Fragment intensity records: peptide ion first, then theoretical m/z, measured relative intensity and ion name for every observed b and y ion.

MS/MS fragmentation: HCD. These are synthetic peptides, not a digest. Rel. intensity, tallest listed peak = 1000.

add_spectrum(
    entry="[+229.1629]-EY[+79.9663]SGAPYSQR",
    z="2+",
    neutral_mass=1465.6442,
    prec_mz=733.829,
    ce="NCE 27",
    peaks=[(175.119,520,"y1"),(303.178,200,"y2"),(359.213,270,"b1"),(390.210,370,"y3"),(602.242,120,"b2"),(650.326,910,"y5"),(689.274,70,"b3"),(721.363,100,"y6"),(746.296,160,"b4"),(778.384,100,"y7"),(817.333,1000,"b5"),(865.416,50,"y8"),(1077.449,290,"b7"),(1108.446,90,"y9"),(1292.540,100,"b9")]
)

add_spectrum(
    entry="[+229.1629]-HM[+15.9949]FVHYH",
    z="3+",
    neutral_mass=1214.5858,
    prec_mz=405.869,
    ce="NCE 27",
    peaks=[(156.077,1000,"y1"),(184.118,260,"b1²⁺"),(228.603,130,"y3²⁺"),(257.636,490,"b2²⁺"),(278.137,70,"y4²⁺"),(319.140,540,"y2"),(331.170,340,"b3²⁺"),(351.672,50,"y5²⁺"),(367.229,910,"b1"),(380.704,100,"b4²⁺"),(425.189,90,"y6²⁺"),(449.234,280,"b5²⁺"),(456.199,410,"y3"),(514.265,210,"b2"),(530.765,30,"b6²⁺"),(555.267,250,"y4"),(661.333,140,"b3"),(702.336,130,"y5"),(760.401,250,"b4"),(849.371,20,"y6"),(897.460,20,"b5")]
)

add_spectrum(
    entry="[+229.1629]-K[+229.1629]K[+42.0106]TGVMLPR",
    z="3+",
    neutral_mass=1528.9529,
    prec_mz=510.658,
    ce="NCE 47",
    peaks=[(175.119,510,"y1"),(272.172,370,"y2"),(294.218,30,"b1²⁺"),(379.270,120,"b2²⁺"),(385.256,70,"y3"),(429.794,210,"b3²⁺"),(458.305,1000,"b4²⁺"),(507.839,620,"b5²⁺"),(516.296,100,"y4"),(573.359,160,"b6²⁺"),(587.428,50,"b1"),(672.386,180,"y6"),(773.434,120,"y7"),(915.603,50,"b4"),(943.539,140,"y8"),(1014.671,40,"b5"),(1145.712,20,"b6")]
)

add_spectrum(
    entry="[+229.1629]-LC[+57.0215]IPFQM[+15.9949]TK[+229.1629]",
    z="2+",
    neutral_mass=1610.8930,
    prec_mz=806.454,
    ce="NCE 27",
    peaks=[(343.254,400,"b1"),(376.276,200,"y1"),(503.285,400,"b2"),(616.369,1000,"b3"),(996.539,600,"y6"),(1269.653,100,"y8")]
)

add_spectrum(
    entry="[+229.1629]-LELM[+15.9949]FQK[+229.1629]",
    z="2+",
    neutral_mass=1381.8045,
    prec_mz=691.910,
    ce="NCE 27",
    peaks=[(343.254,1000,"b1"),(376.276,650,"y1"),(399.723,20,"y4²⁺"),(472.297,930,"b2"),(504.334,290,"y2"),(585.381,560,"b3"),(651.403,550,"y3"),(732.416,190,"b4"),(798.438,170,"y4"),(879.485,50,"b5"),(911.522,200,"y5"),(1007.543,100,"b6"),(1040.565,170,"y6")]
)